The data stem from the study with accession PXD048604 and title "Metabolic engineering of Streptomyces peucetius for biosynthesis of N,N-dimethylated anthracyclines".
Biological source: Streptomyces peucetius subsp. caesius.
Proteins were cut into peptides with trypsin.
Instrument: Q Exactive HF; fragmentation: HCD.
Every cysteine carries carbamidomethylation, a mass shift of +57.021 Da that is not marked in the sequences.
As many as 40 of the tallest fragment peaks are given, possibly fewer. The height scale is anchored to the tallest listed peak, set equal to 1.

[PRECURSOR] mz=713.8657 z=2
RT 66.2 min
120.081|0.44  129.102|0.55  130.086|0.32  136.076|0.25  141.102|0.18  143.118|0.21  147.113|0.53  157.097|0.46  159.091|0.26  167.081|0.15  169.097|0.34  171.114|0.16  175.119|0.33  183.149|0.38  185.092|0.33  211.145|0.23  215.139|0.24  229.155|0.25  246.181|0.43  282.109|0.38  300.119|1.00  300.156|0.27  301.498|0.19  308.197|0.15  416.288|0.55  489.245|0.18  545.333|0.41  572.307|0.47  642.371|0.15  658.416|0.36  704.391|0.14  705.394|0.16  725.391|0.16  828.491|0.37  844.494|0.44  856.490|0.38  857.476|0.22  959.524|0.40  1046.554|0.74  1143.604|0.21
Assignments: 147.11 (y1) | 246.18 (y2) | 416.29 (y4) | 545.33 (y5) | 658.42 (y6) | 844.49 (y7) | 959.52 (y8) | 1046.55 (y9) | 1143.60 (y10) | 572.31 (y10^2) | 129.10 (y1-H2O) | 130.09 (y1-NH3) | 229.16 (y2-NH3) | 185.09 (a2) | 141.10 (internal-AP-CO) | 143.12 (internal-GL-CO) | 169.10 (internal-AP) | 171.11 (internal-GL) | 282.11 (internal-PSD-H2O) | 300.12 (internal-PSD) | 300.16 (internal-LEG) | 159.09 (Imm-W)
Top hit: (-17.03)-QTAPSDWLEGLVK
Estimated confidence: 99%
Monoisotopic mass: 1425.7140 Da | Error: +2.0 ppm | Cleavages seen: 9 of 12 | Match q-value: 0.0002 | Source protein: Ferritin-like domain-containing protein (OGH68_24130, A0ABY6IB73) | Species: Streptomyces peucetius | Neutral mass: 1425.717 Da | Order not shown by the fragments: Q1-A3, G10-L11